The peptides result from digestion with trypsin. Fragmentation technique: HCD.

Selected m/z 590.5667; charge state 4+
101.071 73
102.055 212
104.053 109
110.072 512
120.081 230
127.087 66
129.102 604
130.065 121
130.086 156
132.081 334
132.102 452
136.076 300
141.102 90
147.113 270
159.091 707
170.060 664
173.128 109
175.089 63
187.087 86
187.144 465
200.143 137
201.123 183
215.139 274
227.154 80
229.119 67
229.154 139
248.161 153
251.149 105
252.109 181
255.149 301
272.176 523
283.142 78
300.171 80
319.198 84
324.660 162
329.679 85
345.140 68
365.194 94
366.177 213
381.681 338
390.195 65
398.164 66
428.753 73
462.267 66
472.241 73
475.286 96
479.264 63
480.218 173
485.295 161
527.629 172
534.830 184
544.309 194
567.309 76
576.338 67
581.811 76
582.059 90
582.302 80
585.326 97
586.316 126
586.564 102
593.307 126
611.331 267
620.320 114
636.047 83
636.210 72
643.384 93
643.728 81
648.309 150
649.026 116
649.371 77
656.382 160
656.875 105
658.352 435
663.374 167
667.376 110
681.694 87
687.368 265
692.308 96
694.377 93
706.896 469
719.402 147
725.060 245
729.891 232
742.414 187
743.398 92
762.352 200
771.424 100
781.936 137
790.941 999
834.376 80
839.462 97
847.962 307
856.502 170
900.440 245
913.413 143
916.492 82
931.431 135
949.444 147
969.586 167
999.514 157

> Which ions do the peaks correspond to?
ion	m/z
y1	147.113
y2	248.161
y3	319.198
y5	544.309
y6	643.384
y8	856.502
y8²⁺	428.753
y9	969.586
y9²⁺	485.295
y10²⁺	534.830
y13²⁺	706.896
y14²⁺	742.414
y15²⁺	790.941
y15³⁺	527.629
y16²⁺	847.962
y17²⁺	916.492
y17³⁺	611.331
y18³⁺	649.026
y19³⁺	687.368
y20³⁺	725.060
b2	300.171
b6²⁺	390.195
y1-H2O	129.102
y1-NH3	130.086
y15-H2O²⁺	781.936
b6-NH3	762.352
b6-NH3²⁺	381.681
a2	272.176
p-NH3⁴⁺	586.316
int ID-CO	201.123
int ID	229.119
int IH	251.149
int HN	252.109
int NPA	283.142
int TNE	345.140
int IHN	365.194
int DIH	366.177
int IDIH	479.264
int DIHN	480.218
Imm-Q	101.071
Imm-E	102.055
Imm-H	110.072
Imm-W	159.091
p-NH3⁴⁺ M+1	586.564

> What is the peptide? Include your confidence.
1. WIDIHNPATNEVIGRVPQATK | high, 99%

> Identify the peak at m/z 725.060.
The peak at m/z 725.060 is the ion y20³⁺, which here means the last 20 residues (IDIHNPATNEVIGRVPQATK), charge 3+.